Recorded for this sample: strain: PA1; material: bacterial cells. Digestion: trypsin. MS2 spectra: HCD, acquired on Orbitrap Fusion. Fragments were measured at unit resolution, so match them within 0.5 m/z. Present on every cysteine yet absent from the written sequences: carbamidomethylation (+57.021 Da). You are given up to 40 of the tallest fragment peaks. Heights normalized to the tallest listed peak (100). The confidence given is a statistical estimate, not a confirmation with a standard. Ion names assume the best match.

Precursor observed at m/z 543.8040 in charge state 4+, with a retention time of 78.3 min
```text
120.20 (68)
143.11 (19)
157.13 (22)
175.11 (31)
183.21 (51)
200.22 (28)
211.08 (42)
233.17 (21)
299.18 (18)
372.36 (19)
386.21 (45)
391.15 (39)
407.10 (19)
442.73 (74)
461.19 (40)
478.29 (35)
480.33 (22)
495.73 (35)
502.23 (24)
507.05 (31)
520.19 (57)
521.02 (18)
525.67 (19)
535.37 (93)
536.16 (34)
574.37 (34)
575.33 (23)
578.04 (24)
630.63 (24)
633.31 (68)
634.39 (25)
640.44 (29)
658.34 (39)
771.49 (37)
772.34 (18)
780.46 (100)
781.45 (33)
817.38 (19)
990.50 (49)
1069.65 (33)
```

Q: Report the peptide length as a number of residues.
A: 21 residues.

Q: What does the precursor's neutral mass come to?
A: Multiplying (m/z − 1.00728) by 4 gives a neutral mass of 2171.187 Da.

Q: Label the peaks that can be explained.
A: 120.20 imm F, 143.11 b2, 157.13 y1-H2O, 175.11 y1, 200.22 b4-H2O(2+), 386.21 b8(2+), 391.15 y3, 442.73 b9(2+), 478.29 b10(2+), 495.73 y8(2+), 502.23 y4-H2O, 507.05 b11(2+), 520.19 y4, 521.02 y4 iso1, 535.37 b12(2+), 633.31 y5, 634.39 y5 iso1, 640.44 b14(2+), 658.34 b7, 771.49 b8, 772.34 b8 iso1, 780.46 y6, 781.45 y6 iso1, 990.50 y8, 1069.65 b12

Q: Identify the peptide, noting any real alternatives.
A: AAHHGALLLAGGIPIFLETDR - 0.99

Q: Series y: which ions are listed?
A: y1, y3, y4, y5, y6 and y8.

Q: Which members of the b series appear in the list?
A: b2, b7, b8, b9, b10, b11, b12 and b14.